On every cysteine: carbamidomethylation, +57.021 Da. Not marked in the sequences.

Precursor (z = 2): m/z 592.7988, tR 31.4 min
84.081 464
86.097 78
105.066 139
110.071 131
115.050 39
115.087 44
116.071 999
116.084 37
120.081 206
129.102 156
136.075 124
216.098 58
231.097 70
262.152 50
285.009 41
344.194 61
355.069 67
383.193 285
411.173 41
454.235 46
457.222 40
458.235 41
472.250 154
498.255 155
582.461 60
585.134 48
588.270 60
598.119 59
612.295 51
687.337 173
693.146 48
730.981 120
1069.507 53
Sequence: SQK[+114.0429]TGAPLGDP
Est. probability: 99%
Alternatives: n/a
Formula: C49H81N15O19; Precursor error: -0.2 ppm; Explained intensity: 49%; Cleavages seen: 5 of 10; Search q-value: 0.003
Fragment matches:
116.071: y1
231.097: y2
498.255: y5
216.098: b2
458.235: b3
687.337: b6
383.193: y4-H2O
344.194: K[+114.0429]T internal
472.250: QK[+114.0429]T internal
86.097: Imm-L/I

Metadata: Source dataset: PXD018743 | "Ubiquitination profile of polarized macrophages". Taxonomy: Mus musculus. Sample details: material: macrophages; treatment: interleukin-4; extract: K-ε-GG ubiquitin remnant peptide enrichment. The enzyme used for digestion was trypsin. Which instrument and fragmentation? Q Exactive and HCD.